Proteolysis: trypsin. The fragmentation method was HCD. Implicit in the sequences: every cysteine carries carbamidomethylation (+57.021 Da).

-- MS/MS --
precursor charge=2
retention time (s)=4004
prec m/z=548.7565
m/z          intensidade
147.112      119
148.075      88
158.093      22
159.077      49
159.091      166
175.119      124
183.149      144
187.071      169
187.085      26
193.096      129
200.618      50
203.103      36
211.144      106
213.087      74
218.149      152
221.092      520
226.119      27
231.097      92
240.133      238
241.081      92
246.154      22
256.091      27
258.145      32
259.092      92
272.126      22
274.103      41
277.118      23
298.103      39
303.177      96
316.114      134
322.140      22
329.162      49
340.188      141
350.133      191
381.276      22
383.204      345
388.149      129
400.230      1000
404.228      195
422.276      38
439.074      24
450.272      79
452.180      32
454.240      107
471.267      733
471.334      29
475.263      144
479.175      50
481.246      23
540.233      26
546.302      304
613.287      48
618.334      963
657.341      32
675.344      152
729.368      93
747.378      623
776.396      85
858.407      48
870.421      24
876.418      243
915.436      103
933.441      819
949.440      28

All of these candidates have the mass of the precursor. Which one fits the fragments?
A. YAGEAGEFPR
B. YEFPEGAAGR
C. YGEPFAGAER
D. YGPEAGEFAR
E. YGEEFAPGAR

Answer: E (YGEEFAPGAR). Matched b and y ions by option: 2 for A, 4 for B, 6 for C, 5 for D and 12 for E.

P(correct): 0.99
Fragment matches: 175.119 is y1, 246.154 is y2, 303.177 is y3, 400.230 is y4, 471.267 is y5, 618.334 is y6, 747.378 is y7, 876.418 is y8, 933.441 is y9, 221.092 is b2, 350.133 is b3, 479.175 is b4, 158.093 is y1-NH3, 383.204 is y4-NH3, 454.240 is y5-NH3, 729.368 is y7-H2O, 858.407 is y8-H2O, 915.436 is y9-H2O, 193.096 is a2, 322.140 is a3, 159.077 is int GE-CO, 187.071 is int GE, 226.119 is int APG, 231.097 is int EE-CO, 241.081 is int EE-H2O, 259.092 is int EE, 277.118 is int EF, 298.103 is int GEE-H2O, 316.114 is int GEE